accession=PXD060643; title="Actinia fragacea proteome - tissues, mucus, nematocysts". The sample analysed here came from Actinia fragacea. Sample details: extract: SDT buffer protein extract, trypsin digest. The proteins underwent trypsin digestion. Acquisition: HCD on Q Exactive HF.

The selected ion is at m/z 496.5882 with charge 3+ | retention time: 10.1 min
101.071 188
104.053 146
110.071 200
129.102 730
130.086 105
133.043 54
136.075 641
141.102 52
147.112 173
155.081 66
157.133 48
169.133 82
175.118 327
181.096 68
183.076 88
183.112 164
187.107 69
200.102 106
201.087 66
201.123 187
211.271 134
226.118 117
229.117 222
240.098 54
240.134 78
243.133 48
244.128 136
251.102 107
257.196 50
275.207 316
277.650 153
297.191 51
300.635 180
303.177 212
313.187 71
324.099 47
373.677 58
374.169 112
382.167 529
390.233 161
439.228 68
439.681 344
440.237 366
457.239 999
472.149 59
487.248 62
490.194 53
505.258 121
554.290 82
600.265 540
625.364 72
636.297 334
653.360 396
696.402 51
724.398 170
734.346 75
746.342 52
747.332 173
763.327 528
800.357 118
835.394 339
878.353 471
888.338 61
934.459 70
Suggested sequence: KAEAGPVAQMDDKK, 99%
PTMs: none
Chemical formula: C62H106N18O22S
Calculated monoisotopic mass: 1486.7450 Da
Error: -1.5 ppm
Order not shown by the fragments: K1-G5
Fragment ions:
147.112	y1
275.207	y2
390.233	y3
505.258	y4
636.297	y5
835.394	y7
934.459	y8
457.239	b5
554.290	b6
277.650	b6^2
653.360	b7
724.398	b8
129.102	y1-18
130.086	y1-17
257.196	y2-18
187.107	y3-17^2
487.248	y4-18
244.128	y4-18^2
746.342	y6-18
747.332	y6-17
373.677	y6-18^2
374.169	y6-17^2
183.112	b2-17
439.228	b5-18
625.364	a7
696.402	a8
226.118	internal AGP
490.194	internal MDDK
101.071	immonium Q
104.053	immonium M